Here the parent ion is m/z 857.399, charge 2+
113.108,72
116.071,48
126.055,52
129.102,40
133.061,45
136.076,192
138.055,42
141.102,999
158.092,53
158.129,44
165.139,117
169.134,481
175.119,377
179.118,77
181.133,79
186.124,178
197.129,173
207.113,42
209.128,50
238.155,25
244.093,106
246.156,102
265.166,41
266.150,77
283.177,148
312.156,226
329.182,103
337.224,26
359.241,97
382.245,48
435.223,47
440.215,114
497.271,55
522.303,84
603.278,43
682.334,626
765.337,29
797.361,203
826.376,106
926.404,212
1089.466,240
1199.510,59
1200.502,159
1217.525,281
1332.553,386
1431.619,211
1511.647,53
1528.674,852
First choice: [+57.0215]-KPVDQYEDC[+57.0215]YLAR
Match confidence: probable, 90%
Modified residues: carbamidomethylation on the N-terminus and carbamidomethylation on C9
Chemical formula: C74H112N20O25S
Cleavages seen: 12 of 12
Measured neutral mass: 1712.783 Da
What each peak is:
  136.076 imm. Y
  158.092 y1-NH3
  158.129 a1
  169.134 PV-CO internal
  175.119 y1
  186.124 b1
  197.129 PV internal
  244.093 DQ internal
  246.156 y2
  265.166 b2-H2O
  266.150 b2-NH3
  283.177 b2
  312.156 PVD internal
  359.241 y3
  382.245 b3
  440.215 PVDQ internal
  497.271 b4
  522.303 y4
  603.278 PVDQY internal
  682.334 y5
  797.361 y6
  926.404 y7
  1089.466 y8
  1199.510 y9-H2O
  1200.502 y9-NH3
  1217.525 y9
  1332.553 y10
  1431.619 y11
  1511.647 y12-NH3
  1528.674 y12

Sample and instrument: Sample species: Rattus norvegicus. Proteolytic enzyme: trypsin.